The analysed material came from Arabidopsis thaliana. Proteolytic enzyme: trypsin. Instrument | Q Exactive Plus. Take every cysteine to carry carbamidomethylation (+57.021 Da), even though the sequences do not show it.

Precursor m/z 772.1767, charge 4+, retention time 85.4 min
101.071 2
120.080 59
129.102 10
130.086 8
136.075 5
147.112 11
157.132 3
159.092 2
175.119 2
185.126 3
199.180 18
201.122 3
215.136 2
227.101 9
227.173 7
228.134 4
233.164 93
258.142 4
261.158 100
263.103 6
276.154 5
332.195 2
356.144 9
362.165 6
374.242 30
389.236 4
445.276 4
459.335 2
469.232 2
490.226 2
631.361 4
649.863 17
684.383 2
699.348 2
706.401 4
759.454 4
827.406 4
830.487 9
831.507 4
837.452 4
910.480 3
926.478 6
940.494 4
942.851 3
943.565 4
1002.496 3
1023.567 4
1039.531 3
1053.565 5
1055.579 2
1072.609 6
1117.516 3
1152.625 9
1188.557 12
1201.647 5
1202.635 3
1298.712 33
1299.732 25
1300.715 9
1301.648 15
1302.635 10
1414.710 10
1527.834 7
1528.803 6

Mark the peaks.
147.112 [y1], 276.154 [y2], 389.236 [y3], 631.361 [y5], 759.454 [y6], 830.487 [y7], 943.565 [y8], 1072.609 [y9], 1201.647 [y10], 1298.712 [y11], 649.863 [y11++], 706.401 [y12++], 837.452 [y14++], 261.158 [b2], 374.242 [b3], 129.102 [y1-H2O], 130.086 [y1-NH3], 258.142 [y2-H2O], 1055.579 [y9-NH3], 233.164 [a2], 157.132 [IA-CO internal], 185.126 [IA internal], 199.180 [LI-CO internal], 227.101 [PE internal], 227.173 [LI internal], 228.134 [GAV internal], 356.144 [PEE internal], 445.276 [FLIA internal], 101.071 [imm(Q)], 120.080 [imm(F)]

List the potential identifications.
{"IFLIADDRIQGAVFDLPEEIAKELLEK": "99%"}